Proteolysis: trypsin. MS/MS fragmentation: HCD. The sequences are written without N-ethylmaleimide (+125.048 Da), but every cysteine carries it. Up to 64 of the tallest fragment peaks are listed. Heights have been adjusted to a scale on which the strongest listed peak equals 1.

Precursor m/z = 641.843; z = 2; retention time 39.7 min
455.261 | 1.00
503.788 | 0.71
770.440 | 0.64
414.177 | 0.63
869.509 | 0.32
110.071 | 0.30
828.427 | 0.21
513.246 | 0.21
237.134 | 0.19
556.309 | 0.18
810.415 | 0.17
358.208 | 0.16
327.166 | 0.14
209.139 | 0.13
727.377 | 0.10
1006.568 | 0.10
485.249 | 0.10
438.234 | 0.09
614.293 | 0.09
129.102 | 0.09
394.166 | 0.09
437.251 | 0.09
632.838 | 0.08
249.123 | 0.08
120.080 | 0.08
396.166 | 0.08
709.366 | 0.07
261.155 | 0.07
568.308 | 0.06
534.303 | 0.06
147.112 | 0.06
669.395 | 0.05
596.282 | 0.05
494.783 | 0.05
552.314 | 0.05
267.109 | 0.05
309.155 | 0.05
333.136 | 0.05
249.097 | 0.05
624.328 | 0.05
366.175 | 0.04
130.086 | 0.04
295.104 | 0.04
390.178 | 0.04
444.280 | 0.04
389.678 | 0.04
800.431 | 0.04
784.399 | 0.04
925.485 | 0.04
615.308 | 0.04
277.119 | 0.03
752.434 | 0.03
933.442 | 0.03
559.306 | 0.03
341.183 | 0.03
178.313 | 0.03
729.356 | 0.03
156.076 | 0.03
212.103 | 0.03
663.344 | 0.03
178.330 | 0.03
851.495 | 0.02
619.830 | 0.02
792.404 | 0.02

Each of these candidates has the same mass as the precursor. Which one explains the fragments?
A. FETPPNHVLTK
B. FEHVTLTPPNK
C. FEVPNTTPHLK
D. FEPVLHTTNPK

Answer: B
Matches among the b and y ions: 5 for A, 18 for B, 5 for C and 8 for D.

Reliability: firm
What each peak is: imm(H) 110.071 | imm(F) 120.080 | y1-H2O 129.102 | y1-NH3 130.086 | y1 147.112 | HV-CO internal 209.139 | PN internal 212.103 | HV internal 237.134 | EH-H2O internal 249.097 | a2 249.123 | y2 261.155 | EH internal 267.109 | b2 277.119 | PPN internal 309.155 | y3-NH3 341.183 | y3 358.208 | EHV internal 366.175 | b3-H2O 396.166 | b3 414.177 | y4-H2O 437.251 | y4-NH3 438.234 | y4 455.261 | a4 485.249 | y9-H2O 2+ 494.783 | y9 2+ 503.788 | b4 513.246 | y5 556.309 | y10-H2O 2+ 559.306 | y10 2+ 568.308 | b5-H2O 596.282 | b5 614.293 | prec-H2O 2+ 632.838 | y6 669.395 | b6-H2O 709.366 | b6 727.377 | y7-H2O 752.434 | y7 770.440 | a7 800.431 | b7-H2O 810.415 | b7 828.427 | y8-H2O 851.495 | y8 869.509 | b8 925.485 | y9 1006.568